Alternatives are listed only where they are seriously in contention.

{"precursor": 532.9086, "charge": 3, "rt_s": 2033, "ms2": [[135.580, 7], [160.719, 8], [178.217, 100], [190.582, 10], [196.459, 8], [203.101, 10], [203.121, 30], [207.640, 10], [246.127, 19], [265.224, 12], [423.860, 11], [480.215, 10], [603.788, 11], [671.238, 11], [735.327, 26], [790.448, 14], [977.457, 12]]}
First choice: MVC(+57.02)TGAK(+114.04)SEEQSR
ID confidence: strong
Modified residues: carbamidomethylation on C3 and a diglycine remnant of ubiquitin on K7 | Chemical formula: C61H105N21O25S2 | Calculated monoisotopic mass: 1595.7032 Da | Error: +0.5 ppm | Matched intensity: 26% | Precursor neutral mass: 1595.704 Da | Stretches of unproven order: M1-C3, T4-A6, S8-R13
Fragment ions:
* 203.121 = a2
* 603.788 = y10(2+)
* 735.327 = y6
* 977.457 = y7

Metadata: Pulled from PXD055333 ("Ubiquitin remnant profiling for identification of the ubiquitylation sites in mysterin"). The sample comes from Homo sapiens. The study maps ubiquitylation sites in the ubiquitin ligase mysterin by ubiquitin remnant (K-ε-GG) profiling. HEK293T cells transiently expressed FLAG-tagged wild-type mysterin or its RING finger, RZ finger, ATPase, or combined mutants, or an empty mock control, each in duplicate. Sample conditions: strain: HEK293T; material: cells; genotype: mysterin RING finger mutant (H4014N) overexpression; extract: K-ε-GG ubiquitin remnant peptide enrichment. The protease here was trypsin. Mass spectrometer: Orbitrap Fusion Lumos. Fragmentation method: HCD.